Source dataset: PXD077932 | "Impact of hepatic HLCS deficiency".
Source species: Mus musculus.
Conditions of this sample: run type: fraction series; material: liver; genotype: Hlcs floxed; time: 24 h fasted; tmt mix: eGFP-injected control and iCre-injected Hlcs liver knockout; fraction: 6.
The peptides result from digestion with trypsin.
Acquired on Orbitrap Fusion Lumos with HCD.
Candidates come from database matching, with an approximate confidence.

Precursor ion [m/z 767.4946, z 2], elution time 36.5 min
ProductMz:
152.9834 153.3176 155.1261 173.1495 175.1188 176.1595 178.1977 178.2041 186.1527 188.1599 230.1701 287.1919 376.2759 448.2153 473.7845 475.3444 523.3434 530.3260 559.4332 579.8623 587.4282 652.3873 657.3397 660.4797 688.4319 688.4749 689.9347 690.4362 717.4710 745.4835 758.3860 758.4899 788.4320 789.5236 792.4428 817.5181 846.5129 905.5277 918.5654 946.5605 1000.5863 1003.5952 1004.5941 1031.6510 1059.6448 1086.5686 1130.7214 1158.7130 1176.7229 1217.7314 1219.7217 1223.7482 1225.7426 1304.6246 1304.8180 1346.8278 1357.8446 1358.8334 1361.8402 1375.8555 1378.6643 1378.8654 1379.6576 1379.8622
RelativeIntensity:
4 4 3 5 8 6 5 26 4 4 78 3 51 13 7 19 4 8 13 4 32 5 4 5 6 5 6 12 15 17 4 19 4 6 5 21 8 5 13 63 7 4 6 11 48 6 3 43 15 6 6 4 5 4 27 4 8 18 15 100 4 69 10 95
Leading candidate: (+229.16)-K(+229.16)TEEIVK(+229.16), probability 0.98
Modified residues: a TMT 6/10/11-plex tag on the N-terminus, a TMT 6/10/11-plex tag on K1 and a TMT 6/10/11-plex tag on K7 | Molecular formula: C61[13C]12H127N12[15N]3O19 | Matched intensity: 45% | Cleavages seen: 6 of 6 | Protein: Acyl-coenzyme A diphosphatase NUDT19 (Nudt19, P11930) | Protein's organism: Mus musculus | Neutral mass: 1532.975 Da
Peak labels:
376.2759  y1
475.3444  y2
717.4710  y4
846.5129  y5
587.4282  b1
688.4749  b2
817.5181  b3
946.5605  b4
473.7845  b4 2+
1059.6448  b5
530.3260  b5 2+
1158.7130  b6
579.8623  b6 2+
559.4332  a1
660.4797  a2
789.5236  a3
918.5654  a4
1031.6510  a5
1130.7214  a6
758.4899  precursor-H2O 2+
230.1701  whole tag